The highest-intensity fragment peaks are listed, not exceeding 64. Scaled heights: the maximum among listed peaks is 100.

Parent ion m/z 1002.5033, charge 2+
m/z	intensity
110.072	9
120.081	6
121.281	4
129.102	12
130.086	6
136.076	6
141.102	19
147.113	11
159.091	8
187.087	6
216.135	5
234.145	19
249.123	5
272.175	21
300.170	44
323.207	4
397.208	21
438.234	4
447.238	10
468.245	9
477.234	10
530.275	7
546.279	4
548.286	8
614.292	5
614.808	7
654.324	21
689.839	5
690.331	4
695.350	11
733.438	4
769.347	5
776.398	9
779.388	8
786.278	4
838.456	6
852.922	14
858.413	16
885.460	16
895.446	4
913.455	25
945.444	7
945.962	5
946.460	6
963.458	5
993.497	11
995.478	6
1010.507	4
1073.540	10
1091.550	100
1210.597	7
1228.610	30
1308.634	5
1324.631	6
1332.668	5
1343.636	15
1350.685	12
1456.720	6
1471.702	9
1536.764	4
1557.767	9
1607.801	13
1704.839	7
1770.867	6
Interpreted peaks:
immonium H: 110.072
immonium F: 120.081
y_1-H2O: 129.102
y_1-NH3: 130.086
immonium Y: 136.076
y_1: 147.113
immonium W: 159.091
y_2-H2O: 216.135
y_2: 234.145
int FT: 249.123
a_2: 272.175
b_2: 300.170
int PPK: 323.207
y_3: 397.208
int PPKD: 438.234
b_3: 447.238
y_4: 468.245
int FTLD: 477.234
b_4-H2O: 530.275
y_9++: 546.279
b_4: 548.286
y_10++: 614.808
y_5: 654.324
int PPKDWA: 695.350
y_6: 769.347
b_6: 776.398
y_13++: 779.388
y_14++: 852.922
a_7: 885.460
b_7-H2O: 895.446
b_7: 913.455
y_15++: 945.962
y_15++ iso1: 946.460
precursor-H2O++: 993.497
b_8: 1010.507
y_9-H2O: 1073.540
y_9: 1091.550
y_10-H2O: 1210.597
y_10: 1228.610
b_11-H2O: 1332.668
y_11: 1343.636
b_11: 1350.685
y_12: 1456.720
b_12: 1536.764
y_13: 1557.767
b_13: 1607.801
y_14: 1704.839
b_14: 1770.867
Sequence: LWFTLDHPPKDWAYSK 0.99
Modified residues: none | Elemental formula: C98H134N22O24 | Calculated monoisotopic mass: 2002.9941 Da | Precursor mass error: -1.0 ppm | From protein: NADH-cytochrome b5 reductase 1 (CYB5R1, Q9UHQ9) | Observed mass: 2002.992 Da | Order not fixed by the main ion series: P9-K10

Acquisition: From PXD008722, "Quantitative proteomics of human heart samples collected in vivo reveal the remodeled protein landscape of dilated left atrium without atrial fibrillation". Sample source (organism): Homo sapiens. Sample conditions: material: right atrium biopsy; clinical group: mitral valve regurgitation; fraction: 6. The digestion used trypsin. Instrument and fragmentation method: Q Exactive, HCD.